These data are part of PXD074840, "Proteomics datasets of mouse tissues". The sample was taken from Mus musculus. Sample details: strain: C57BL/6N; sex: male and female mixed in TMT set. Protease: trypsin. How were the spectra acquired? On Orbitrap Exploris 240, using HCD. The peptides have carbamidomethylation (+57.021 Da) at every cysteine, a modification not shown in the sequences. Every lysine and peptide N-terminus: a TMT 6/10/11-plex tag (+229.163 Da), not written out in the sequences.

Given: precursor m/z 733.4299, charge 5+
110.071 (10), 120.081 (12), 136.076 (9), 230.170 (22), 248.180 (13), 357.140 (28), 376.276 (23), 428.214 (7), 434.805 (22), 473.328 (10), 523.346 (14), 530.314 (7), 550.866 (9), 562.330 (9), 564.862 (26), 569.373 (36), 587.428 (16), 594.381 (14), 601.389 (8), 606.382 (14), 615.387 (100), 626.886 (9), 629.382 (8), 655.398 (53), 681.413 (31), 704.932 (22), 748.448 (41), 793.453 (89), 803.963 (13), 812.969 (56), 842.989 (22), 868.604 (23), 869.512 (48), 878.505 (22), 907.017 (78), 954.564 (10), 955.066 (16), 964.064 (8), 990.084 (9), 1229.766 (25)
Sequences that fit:
1. KPALPYTPGSDVAGIIESVGDKVSAFK - 99%
Calculated mass: 3662.1106 Da | Explained intensity: 92% | From protein: Quinone oxidoreductase (Cryz, P47199) | Taxon: Mus musculus | Measured neutral mass: 3662.113 Da | Order not fixed by the main ion series: P2-L4, P5-Y6, P8-D11, K22-V23
Peak identities:
110.071 10 none
120.081 12 imm. F
136.076 9 imm. Y
230.170 22 whole tag
248.180 13 none
357.140 28 internal-PGSD
376.276 23 y1
428.214 7 none
434.805 22 b4²⁺
473.328 10 none
523.346 14 y2
530.314 7 internal-GDK
550.866 9 none
562.330 9 none
564.862 26 b6²⁺
569.373 36 y6²⁺
587.428 16 b1
594.381 14 y3
601.389 8 none
606.382 14 b7-H2O²⁺
615.387 100 b7²⁺
626.886 9 y7²⁺
629.382 8 internal-VGDK
655.398 53 y8²⁺
681.413 31 y4
704.932 22 y9²⁺
748.448 41 y10²⁺
793.453 89 b11²⁺
803.963 13 y11-H2O²⁺
812.969 56 y11²⁺
842.989 22 b12²⁺
868.604 23 b4
869.512 48 y12²⁺
878.505 22 b13²⁺
907.017 78 b14²⁺
954.564 10 y14²⁺
955.066 16 y14²⁺ isotope
964.064 8 none
990.084 9 y15²⁺
1229.766 25 b7